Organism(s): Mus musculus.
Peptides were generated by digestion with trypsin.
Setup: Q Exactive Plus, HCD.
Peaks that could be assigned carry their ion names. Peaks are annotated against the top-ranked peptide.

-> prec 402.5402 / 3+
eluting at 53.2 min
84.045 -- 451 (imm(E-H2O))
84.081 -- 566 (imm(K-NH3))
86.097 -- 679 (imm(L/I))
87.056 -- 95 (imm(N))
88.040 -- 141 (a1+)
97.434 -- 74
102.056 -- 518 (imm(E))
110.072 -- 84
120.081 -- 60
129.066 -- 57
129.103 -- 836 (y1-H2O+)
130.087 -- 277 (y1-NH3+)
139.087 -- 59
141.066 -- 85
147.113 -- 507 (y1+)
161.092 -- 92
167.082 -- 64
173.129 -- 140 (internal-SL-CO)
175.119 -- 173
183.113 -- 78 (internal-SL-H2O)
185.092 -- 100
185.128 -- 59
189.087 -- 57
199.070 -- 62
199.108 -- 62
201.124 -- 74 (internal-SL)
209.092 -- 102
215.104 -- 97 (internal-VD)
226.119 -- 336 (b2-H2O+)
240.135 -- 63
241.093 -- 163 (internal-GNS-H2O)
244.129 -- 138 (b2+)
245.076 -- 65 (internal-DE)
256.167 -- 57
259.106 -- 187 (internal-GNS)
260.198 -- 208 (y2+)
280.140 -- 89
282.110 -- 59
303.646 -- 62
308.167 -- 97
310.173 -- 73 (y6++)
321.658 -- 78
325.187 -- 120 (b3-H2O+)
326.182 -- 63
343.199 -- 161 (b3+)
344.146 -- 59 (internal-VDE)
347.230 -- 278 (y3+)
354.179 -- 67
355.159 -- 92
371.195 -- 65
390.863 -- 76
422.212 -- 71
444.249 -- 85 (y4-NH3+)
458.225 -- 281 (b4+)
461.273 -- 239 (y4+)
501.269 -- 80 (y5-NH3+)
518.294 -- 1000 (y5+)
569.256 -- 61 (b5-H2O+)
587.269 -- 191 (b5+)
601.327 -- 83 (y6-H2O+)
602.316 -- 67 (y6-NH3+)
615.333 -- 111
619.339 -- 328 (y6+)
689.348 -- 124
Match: DKVDETGNSLK, probability 99%
Calculated monoisotopic mass: 1204.5935 Da
Matched intensity: 79%
Bonds covered: 9 of 10
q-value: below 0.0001
Organism: Mus musculus